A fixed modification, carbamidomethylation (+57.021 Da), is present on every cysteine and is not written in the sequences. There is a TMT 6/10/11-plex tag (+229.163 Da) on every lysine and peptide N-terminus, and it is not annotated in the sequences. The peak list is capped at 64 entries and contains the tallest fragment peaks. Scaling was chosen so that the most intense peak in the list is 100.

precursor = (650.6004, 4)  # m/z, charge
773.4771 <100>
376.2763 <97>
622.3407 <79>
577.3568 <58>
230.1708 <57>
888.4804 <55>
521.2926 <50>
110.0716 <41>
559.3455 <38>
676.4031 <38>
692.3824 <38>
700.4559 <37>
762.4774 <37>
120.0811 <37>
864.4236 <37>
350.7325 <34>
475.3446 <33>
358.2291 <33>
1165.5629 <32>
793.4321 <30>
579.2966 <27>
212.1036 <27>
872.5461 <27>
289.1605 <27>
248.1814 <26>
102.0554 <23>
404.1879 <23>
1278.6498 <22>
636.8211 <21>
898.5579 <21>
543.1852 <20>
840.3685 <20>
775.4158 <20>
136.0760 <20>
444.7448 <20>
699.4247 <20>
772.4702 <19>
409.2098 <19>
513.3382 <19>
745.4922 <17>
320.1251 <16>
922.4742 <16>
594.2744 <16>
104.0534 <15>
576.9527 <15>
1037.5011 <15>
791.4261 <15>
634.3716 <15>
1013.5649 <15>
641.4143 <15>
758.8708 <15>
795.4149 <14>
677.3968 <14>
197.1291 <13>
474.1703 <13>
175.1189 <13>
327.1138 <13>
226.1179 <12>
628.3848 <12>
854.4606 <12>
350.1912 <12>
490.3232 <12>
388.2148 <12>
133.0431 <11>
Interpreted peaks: {"376.28": "y1 +K", "513.34": "y2 +H", "676.40": "y3 +Y", "791.43": "y4 +N(+0.98)", "888.48": "y5 +P", "444.74": "y5^2", "758.87": "y10^2", "864.42": "y12^2 +PN", "490.32": "b2 +FL", "577.36": "b3 +S", "773.48": "b5 +PV", "872.55": "b6 +V", "559.35": "b3-18", "110.07": "imm. H", "120.08": "imm. F", "136.08": "imm. Y", "230.17": "cleaved tag"}
Candidates:
  FLSPVVPNYDNVHPN(+0.98)YHK - very strong, 99%
Mass error: +3.4 ppm; Backbone bonds with an ion: 10 of 17; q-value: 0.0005; Organism: Rattus norvegicus; Precursor neutral mass: 2598.372 Da; Order not fixed by the main ion series: F1-L2, P4-V5, P7-N8, Y9-H13

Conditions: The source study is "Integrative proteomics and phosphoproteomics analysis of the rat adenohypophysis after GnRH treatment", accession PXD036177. The material is from Rattus norvegicus. Enzymatic digestion was performed using trypsin. Instrument and fragmentation method: Q Exactive HF, HCD.